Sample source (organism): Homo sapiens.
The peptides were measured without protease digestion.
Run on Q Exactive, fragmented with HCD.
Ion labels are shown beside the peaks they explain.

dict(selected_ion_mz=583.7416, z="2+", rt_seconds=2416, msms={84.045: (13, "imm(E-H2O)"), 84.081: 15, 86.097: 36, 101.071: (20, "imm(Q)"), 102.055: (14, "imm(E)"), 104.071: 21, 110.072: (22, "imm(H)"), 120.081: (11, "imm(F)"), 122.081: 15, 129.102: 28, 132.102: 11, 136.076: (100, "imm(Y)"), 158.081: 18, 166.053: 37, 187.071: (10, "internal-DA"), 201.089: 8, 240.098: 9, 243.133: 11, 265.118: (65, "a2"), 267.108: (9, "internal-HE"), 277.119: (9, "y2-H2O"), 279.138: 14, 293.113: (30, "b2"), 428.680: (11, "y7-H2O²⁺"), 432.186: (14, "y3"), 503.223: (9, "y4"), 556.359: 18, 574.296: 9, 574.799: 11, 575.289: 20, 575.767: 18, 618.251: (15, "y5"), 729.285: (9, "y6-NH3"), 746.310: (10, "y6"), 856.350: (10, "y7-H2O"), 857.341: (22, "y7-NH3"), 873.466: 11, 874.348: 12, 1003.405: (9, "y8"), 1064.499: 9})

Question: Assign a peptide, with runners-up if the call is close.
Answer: YEQQDAHEF
Confidence in the match: almost certain